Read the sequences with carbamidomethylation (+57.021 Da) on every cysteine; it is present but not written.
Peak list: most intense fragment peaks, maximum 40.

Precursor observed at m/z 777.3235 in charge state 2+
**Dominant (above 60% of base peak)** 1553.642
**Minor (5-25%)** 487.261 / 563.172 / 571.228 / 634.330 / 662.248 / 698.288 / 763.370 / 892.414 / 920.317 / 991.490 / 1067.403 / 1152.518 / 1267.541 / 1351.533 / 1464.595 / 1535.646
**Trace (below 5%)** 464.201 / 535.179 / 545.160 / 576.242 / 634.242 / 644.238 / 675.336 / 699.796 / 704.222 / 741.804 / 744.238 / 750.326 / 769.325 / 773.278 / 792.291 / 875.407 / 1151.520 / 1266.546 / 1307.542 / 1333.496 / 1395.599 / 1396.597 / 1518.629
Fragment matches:
487.261	y4
634.330	y5 +F
763.370	y6 +E
892.414	y7 +E
991.490	y8 +V
1151.520	y9 +C
1266.546	y10 +D
1395.599	y11 +E
698.288	y11²⁺
741.804	y12²⁺ +S
563.172	b5
662.248	b6 +V
920.317	b8 +EE
1067.403	b9 +F
1351.533	b11 +FH
1464.595	b12 +L
545.160	b5-H2O
644.238	b6-H2O
773.278	b7-H2O
1333.496	b11-H2O
535.179	a5
634.242	a6
1553.642	precursor
1396.597	y11+i
Likeliest peptide: ASEDCVEEFFHLA [very strong]
Mods: only the fixed ones | Chemical formula: C68H96N16O24S | Explained intensity: 81% | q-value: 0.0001 | Taxon: Periconia digitata | Observed mass: 1552.632 Da | Order taken from the database: F10-H11

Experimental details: Sample from Periconia digitata. Recorded for this sample: strain: Y3 (CNCM I-4278); material: mycelium. The proteins underwent trypsin digestion. The experiment used timsTOF Pro as its mass spectrometer.